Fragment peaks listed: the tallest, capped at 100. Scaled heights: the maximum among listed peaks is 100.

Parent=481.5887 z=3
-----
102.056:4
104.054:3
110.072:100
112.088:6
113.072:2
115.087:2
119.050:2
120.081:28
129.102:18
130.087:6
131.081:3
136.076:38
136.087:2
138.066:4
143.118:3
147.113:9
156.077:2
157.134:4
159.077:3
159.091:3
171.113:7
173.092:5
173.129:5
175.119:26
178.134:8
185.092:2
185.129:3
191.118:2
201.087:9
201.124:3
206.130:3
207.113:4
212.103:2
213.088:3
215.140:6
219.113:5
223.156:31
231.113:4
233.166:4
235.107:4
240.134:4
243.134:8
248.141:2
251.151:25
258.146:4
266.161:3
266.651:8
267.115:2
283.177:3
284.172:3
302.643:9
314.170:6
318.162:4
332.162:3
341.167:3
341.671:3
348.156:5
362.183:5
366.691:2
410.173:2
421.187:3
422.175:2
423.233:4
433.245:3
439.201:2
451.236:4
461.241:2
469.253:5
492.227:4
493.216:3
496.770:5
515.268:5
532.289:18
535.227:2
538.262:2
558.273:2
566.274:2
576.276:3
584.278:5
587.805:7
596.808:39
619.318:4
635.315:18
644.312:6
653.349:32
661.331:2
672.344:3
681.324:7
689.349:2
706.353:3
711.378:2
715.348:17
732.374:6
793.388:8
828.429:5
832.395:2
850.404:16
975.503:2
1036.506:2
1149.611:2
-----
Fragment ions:
175.119 y1
266.651 y4^2
732.374 y6
366.691 y6^2
423.233 y7^2
496.770 y8^2
596.808 y10^2
653.349 y11^2
251.151 b2
711.378 b6
515.268 y4-17
644.312 y5-17
715.348 y6-17
828.429 y7-17
975.503 y8-17
587.805 y10-18^2
362.183 b3-18
223.156 a2
157.134 int(IA-28)
173.092 int(EA-28)
185.129 int(IA)
191.118 int(AF-28)
201.087 int(EA)
215.140 int(LE-28)
219.113 int(AF)
243.134 int(LE)
314.170 int(LEA)
348.156 int(EAF)
461.241 int(LEAF)
102.056 Imm-E
110.072 Imm-H
112.088 Imm-R-17
120.081 Imm-F
Putative peptide: HLEAFIAESNRR
Confidence: 99%
Chemical formula: C62H99N21O19
Theoretical neutral mass: 1441.7426 Da
Precursor mass error: +1.1 ppm
Matched intensity: 56%
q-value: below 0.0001
Protein's organism: Echinococcus multilocularis
Precursor neutral mass: 1441.744 Da
Residues whose order the peaks leave open: E3-A4, A7-E8, S9-R11
Probable second peptide in the scan: IGSAPTFDR (2+, m/z 482.25): b2 171.113, b3 258.146, y4 538.262, y5 635.315, y6 706.353, y7 793.388, y8 850.404

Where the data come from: Organism(s): Echinococcus multilocularis. The study characterises the proteome of in vitro grown Echinococcus multilocularis metacestodes, comparing vesicle tissue, vesicle fluid and conditioned culture medium, plus vesicle fluid from infected mice, and uses targeted proteomics to follow uptake of HA-tagged antigen B subunits. Sample conditions: material: metacestode vesicle tissue; method: nanoLC C18, Q Exactive, data-dependent label-free. Enzyme: trypsin. Fragmented by HCD.